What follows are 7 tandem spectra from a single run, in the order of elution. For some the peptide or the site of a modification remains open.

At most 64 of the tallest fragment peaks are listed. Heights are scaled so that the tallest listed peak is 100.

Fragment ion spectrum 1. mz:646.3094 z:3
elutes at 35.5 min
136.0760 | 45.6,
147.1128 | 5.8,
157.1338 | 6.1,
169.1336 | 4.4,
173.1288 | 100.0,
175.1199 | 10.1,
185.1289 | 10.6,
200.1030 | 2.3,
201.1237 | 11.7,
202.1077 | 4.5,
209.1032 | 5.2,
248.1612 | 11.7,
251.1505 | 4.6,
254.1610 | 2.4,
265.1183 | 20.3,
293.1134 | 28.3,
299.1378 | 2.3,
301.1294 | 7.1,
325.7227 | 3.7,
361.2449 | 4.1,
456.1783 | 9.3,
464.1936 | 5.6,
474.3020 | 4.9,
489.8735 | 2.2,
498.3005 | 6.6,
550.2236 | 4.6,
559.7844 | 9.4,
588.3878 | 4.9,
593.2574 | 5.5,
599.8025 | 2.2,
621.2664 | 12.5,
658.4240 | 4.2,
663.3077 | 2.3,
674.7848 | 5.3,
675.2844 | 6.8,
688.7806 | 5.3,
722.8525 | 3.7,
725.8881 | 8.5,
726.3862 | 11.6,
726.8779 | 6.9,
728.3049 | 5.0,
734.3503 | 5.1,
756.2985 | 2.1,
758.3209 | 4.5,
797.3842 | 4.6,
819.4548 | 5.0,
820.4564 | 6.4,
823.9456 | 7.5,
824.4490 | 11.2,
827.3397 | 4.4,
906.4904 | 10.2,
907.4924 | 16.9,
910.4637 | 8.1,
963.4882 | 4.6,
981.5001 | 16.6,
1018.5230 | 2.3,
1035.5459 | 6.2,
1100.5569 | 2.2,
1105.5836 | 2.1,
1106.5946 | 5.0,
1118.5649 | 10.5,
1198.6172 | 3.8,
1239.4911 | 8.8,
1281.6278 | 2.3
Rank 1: SIYEYYHALD(-18.01)SDHLTK [40%] / SIYEYYHALDSD(-18.01)HLTK [40%] / SIYEYYHALDS(-18.01)DHLTK [10%]
Too few site-determining ions to place the modification firmly.
Fragment ions, taking the likeliest candidate:
173.1288,a2
136.0760,imm. Y
293.1134,int. YE
265.1183,int. YE-CO
981.5001,y9
201.1237,b2
248.1612,y2
185.1289,int. AL
1118.5649,y10
559.7844,y10 2+
456.1783,int. YEY
910.4637,y8
301.1294,int. YH
498.3005,y4
157.1338,int. AL-CO
147.1128,y1
464.1936,int. YYH
209.1032,int. HA
251.1505,int. HL
963.4882,y9-H2O
797.3842,y7
361.2449,y3
722.8525,y12 2+
1281.6278,y11
1100.5569,y10-H2O

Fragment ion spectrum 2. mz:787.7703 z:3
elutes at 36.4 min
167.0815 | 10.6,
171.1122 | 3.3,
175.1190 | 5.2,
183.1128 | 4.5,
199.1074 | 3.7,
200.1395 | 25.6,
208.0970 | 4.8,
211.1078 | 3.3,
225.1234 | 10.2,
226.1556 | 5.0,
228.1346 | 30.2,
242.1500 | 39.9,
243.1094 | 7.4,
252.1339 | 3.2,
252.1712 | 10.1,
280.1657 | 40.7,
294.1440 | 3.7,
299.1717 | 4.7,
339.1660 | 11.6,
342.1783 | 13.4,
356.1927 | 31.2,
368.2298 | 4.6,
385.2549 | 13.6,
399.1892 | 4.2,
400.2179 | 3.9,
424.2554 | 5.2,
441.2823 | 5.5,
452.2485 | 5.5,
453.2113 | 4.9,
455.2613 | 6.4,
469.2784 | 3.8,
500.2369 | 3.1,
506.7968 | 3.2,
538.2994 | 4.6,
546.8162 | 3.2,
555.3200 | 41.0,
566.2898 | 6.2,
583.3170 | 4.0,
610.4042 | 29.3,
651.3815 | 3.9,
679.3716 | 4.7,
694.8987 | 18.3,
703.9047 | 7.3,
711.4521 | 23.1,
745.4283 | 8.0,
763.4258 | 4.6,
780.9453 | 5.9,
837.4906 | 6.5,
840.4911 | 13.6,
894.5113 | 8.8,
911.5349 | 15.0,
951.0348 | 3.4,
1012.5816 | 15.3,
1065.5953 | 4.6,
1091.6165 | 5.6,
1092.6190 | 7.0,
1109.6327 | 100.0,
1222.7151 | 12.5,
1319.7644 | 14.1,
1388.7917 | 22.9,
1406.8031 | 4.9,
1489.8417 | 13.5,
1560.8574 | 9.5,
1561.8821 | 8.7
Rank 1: unknown

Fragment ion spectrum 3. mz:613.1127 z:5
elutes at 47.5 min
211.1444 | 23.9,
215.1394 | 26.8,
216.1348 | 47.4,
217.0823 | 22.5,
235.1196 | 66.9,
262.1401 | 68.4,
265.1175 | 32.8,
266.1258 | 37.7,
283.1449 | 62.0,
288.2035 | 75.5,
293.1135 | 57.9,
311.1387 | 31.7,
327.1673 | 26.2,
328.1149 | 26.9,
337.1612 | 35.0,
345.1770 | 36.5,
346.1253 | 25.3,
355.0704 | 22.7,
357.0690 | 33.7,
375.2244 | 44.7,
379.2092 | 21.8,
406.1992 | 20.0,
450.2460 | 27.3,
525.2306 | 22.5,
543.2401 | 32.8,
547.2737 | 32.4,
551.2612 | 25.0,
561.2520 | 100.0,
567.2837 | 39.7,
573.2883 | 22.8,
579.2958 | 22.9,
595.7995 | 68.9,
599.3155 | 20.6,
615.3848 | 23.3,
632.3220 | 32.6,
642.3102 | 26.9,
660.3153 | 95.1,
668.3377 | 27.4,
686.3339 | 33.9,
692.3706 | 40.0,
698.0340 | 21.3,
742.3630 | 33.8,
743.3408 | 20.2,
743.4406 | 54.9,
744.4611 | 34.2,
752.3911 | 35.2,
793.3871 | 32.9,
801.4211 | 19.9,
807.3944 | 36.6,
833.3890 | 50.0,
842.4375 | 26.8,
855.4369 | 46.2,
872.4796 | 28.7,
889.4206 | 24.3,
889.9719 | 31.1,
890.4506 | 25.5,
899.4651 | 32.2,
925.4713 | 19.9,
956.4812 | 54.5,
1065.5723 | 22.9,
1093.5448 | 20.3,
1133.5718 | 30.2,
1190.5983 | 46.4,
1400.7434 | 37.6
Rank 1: SKESEVFYELAHQLPLPH(+57.02)NVSSHLDK [55%] / SKESEVFYELAHQLPLPHNVSSH(+57.02)LDK [5%]
Too few site-determining ions to place the modification firmly.
Fragment ions, taking the likeliest candidate:
561.2520,b5
660.3153,b6
595.7995,y10 2+
262.1401,y2
283.1449,int. FY-CO
293.1135,int. YE
216.1348,b2
1190.5983,y10
375.2244,y3
266.1258,int. HQ
1400.7434,y12
807.3944,b7
345.1770,b3
752.3911,y19 3+
337.1612,int. AHQ
686.3339,y6
265.1175,int. YE-CO
543.2401,b5-H2O
632.3220,a6
547.2737,y9 2+
899.4651,y8
311.1387,int. FY
889.9719,y15 2+
668.3377,y6-H2O
450.2460,int. LAHQ
642.3102,b11 2+
328.1149,int. ESE-H2O
327.1673,b3-H2O
346.1253,int. ESE
211.1444,int. LP
217.0823,int. ES
379.2092,int. HQL
698.0340,y18 3+
599.3155,y5
1093.5448,y9
406.1992,int. YEL
801.4211,y20 3+
925.4713,y16 2+

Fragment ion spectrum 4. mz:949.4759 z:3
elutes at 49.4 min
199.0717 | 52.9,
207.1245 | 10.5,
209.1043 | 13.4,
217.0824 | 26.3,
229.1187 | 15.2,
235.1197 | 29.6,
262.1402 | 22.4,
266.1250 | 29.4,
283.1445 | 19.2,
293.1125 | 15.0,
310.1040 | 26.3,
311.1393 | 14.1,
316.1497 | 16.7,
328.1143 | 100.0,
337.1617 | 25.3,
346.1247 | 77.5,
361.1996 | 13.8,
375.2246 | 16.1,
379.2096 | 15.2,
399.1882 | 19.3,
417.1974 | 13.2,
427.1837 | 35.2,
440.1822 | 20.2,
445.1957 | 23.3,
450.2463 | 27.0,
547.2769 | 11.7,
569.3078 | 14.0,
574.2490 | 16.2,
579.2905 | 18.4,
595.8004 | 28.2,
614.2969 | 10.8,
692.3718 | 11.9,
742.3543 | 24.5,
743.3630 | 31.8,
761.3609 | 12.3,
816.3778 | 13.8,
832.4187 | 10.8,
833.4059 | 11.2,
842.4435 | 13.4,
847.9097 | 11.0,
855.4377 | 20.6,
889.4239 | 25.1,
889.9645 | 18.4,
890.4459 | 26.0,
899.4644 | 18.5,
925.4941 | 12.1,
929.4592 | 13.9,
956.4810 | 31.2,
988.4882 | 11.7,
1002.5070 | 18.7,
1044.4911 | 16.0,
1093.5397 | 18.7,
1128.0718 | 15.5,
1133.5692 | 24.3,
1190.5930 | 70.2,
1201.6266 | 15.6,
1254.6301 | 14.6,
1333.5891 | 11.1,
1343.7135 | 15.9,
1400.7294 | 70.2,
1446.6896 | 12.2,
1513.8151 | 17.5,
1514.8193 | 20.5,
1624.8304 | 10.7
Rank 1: ESEVFYELAHQLPLPHNVSSH(+57.02)LDK [75%]
Fragment ions:
328.1143,b3-H2O
346.1247,b3
1190.5930,y10
1400.7294,y12
199.0717,b2-H2O
427.1837,b4-H2O
743.3630,y6
956.4810,y8
235.1197,int. PH
266.1250,int. HQ
595.8004,y10 2+
450.2463,int. LAHQ
217.0824,b2
337.1617,int. AHQ
445.1957,b4
262.1402,y2
1514.8193,y13 isotope
440.1822,int. FYE
283.1445,int. FY-CO
1093.5397,y9
889.9645,y15 2+
1513.8151,y13
316.1497,int. SEV
574.2490,b5-H2O
375.2246,y3
1201.6266,y20 2+
1128.0718,y19 2+
379.2096,int. HQL
229.1187,int. EV
293.1125,int. YE
311.1393,int. FY
569.3078,y4
842.4435,y7
209.1043,int. AH
417.1974,a4
1446.6896,b12
925.4941,y16 2+
547.2769,y9 2+
1624.8304,y14-NH3
207.1245,int. PH-CO

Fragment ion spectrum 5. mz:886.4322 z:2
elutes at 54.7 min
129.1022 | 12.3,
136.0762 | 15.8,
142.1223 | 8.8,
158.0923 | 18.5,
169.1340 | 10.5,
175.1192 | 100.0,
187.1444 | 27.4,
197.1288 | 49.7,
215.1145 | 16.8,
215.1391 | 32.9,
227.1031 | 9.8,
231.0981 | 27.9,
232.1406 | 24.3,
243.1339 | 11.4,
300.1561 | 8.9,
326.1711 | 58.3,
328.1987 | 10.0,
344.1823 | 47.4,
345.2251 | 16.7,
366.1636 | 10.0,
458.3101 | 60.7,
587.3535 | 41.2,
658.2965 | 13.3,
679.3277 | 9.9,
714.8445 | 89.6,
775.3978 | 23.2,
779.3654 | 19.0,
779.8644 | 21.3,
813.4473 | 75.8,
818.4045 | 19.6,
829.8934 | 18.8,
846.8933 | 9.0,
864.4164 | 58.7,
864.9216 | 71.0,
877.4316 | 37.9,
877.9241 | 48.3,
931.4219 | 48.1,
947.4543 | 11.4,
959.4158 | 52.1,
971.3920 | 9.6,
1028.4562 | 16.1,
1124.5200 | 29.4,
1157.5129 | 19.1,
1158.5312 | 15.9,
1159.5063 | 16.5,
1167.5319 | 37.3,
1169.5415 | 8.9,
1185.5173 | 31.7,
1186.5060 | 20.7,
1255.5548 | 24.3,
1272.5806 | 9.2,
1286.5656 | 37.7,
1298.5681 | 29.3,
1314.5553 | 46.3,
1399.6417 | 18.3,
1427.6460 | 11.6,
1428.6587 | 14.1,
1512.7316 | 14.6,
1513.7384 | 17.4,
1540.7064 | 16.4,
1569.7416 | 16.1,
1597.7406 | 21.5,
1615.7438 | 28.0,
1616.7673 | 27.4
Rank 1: ITELMGYEPEELLGR with a sodium ion in place of a proton (+21.982 Da) (unlocalised) [90%]
Fragment ions:
175.1192,y1
714.8445,y12 2+
813.4473,y7
458.3101,y4
326.1711,b3-H2O
959.4158,b8
197.1288,b2-H2O
877.9241,precursor-NH3 2+
931.4219,a8
344.1823,b3
1314.5553,b11
587.3535,y5
877.4316,precursor-H2O 2+
1286.5656,a11
1167.5319,y10-NH3
215.1391,b2
1185.5173,b10
1298.5681,y11-NH3
231.0981,int. TE
187.1444,a2
232.1406,y2
1597.7406,b14
779.8644,y13 2+ isotope
1157.5129,a10
779.3654,y13 2+
829.8934,y14 2+
158.0923,y1-NH3
1399.6417,a12
215.1145,y2-NH3
345.2251,y3
1569.7416,a14
136.0762,imm. Y
1428.6587,b12 isotope
658.2965,y11 2+
1427.6460,b12
947.4543,y8-NH3
243.1339,int. EL
328.1987,y3-NH3
227.1031,int. PE

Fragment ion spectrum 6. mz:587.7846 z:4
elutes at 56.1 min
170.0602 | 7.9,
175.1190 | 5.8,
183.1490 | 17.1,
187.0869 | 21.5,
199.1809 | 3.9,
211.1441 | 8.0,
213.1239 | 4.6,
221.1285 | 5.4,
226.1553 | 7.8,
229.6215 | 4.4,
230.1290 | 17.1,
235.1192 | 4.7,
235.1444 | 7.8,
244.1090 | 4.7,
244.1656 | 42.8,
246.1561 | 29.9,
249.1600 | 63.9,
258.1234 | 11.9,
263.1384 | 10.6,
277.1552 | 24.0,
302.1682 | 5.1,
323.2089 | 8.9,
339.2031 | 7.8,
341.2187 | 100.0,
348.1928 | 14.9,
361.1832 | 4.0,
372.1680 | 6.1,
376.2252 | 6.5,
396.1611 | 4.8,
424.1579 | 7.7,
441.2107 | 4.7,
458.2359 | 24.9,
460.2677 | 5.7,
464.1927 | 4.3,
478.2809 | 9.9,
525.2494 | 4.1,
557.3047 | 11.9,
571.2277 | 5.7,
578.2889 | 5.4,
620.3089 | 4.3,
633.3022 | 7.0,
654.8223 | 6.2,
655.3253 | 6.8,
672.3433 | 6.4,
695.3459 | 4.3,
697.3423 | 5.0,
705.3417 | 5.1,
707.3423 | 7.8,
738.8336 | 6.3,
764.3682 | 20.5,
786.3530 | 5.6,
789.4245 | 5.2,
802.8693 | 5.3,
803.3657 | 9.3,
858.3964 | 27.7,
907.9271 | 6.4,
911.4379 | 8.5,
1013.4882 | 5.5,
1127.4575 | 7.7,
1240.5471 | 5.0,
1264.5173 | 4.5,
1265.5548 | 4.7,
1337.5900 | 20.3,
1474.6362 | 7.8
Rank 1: unknown

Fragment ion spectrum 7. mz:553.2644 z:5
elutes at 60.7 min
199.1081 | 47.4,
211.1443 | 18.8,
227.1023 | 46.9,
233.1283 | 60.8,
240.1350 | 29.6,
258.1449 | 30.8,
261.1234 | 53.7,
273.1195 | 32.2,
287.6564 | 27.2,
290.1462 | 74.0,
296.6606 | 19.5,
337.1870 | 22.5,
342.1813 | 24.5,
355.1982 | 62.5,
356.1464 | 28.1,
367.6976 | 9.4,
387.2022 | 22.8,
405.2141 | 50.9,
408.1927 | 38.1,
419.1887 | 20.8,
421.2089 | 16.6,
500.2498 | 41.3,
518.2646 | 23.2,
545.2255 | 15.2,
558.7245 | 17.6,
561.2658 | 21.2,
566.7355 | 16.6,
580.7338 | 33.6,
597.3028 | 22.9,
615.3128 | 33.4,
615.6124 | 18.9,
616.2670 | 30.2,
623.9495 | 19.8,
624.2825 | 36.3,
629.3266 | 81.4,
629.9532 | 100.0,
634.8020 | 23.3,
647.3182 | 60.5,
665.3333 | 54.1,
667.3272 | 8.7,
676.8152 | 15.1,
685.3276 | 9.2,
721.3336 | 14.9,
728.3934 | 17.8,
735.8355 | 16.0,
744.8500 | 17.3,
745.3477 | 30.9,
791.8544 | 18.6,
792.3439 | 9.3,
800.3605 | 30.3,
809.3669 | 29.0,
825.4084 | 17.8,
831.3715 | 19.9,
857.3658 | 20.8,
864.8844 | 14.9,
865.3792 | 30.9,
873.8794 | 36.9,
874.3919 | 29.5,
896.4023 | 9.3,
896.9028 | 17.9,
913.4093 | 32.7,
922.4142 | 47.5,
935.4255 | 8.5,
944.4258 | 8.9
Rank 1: unknown

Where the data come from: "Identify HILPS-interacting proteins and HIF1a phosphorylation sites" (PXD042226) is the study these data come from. Sample origin: Homo sapiens. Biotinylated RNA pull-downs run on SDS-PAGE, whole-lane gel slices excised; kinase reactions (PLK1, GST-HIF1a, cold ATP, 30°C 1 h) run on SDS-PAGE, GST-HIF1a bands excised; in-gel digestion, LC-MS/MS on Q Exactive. Sample conditions: material: in vitro kinase reaction (recombinant GST-HIF1a); treatment: kinase: PLK1 K82R (kinase-dead control). Digestion of the proteins employed trypsin. Fragment spectra were generated by HCD and measured on Q Exactive.